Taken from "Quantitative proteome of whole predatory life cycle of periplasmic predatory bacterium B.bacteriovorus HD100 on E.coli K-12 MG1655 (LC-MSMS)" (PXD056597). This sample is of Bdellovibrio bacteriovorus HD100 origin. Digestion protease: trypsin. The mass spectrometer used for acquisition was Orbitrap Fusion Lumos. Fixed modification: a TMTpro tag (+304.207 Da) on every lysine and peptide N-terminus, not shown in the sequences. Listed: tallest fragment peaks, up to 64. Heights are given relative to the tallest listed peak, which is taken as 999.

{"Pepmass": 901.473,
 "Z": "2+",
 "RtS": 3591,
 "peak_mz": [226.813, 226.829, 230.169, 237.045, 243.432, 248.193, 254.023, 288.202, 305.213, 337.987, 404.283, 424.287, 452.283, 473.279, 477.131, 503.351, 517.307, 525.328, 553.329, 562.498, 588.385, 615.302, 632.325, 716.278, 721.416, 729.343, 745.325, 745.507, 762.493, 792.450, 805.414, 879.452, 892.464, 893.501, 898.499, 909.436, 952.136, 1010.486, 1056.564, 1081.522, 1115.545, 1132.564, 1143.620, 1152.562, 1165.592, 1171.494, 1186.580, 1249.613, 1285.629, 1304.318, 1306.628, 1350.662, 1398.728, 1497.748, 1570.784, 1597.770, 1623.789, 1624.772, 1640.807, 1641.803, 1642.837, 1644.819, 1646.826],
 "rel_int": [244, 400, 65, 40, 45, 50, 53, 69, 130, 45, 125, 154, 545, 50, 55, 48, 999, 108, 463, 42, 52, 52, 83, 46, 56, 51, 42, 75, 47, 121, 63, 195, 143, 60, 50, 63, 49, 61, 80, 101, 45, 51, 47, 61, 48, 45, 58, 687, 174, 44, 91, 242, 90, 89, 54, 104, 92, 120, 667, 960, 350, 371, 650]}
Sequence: FTPAATYNDAGTIR, probability 99%
PTMs: only the fixed ones | Calculated mass: 1800.9331 Da | Bond coverage: 9 of 13 | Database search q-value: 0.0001 | Protein match: Protein glutaminase domain-containing protein (Bd2842, Q6MJD7) | Protein positions: 204-217
Fragment assignments:
m/z 517.307: y5
m/z 1249.613: y12
m/z 452.283: b1
m/z 553.329: b2
m/z 1350.662: y13
m/z 1285.629: b9
m/z 424.287: a1
m/z 892.464: prec-H2O++
m/z 305.213: intact tag
m/z 792.450: b5
m/z 525.328: a2
m/z 1081.522: y10
m/z 1056.564: b7
m/z 288.202: y2
m/z 909.436: y8
m/z 1010.486: y9
m/z 1152.562: y11
m/z 893.501: b6
m/z 721.416: b4
m/z 615.302: y6-NH3
m/z 729.343: y7-NH3